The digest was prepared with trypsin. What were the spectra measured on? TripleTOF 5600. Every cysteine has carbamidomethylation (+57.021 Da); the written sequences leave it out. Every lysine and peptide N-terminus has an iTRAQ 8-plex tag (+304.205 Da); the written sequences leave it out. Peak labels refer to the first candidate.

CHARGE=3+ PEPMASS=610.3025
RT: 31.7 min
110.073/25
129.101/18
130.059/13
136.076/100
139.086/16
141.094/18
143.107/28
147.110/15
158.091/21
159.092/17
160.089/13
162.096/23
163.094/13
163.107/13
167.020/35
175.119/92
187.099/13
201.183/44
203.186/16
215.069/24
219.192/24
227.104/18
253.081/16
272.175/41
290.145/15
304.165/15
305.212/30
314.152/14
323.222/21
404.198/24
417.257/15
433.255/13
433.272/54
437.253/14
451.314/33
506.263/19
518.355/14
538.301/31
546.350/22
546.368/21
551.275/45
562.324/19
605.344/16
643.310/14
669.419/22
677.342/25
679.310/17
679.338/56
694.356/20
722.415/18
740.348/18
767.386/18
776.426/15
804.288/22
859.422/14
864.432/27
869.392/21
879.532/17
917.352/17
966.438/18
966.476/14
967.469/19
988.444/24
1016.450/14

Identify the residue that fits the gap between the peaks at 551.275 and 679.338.
The peaks are 128.063 apart, matching glutamine (Q) with residue mass 128.059.

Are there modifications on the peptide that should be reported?
No modifications to list.

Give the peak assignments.
y1 +R	175.119
y4 +YSL	538.301
y6 +SD	740.348
y7 +E	869.392
y8 +P	966.438
b2 +MD	551.275
b3 +Q	679.338
y1-NH3	158.091
imm. Y	136.076
tag ion	305.212

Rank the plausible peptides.
MDQIAPESDYSLR
Reliability: 99%

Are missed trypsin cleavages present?
The peptide contains none.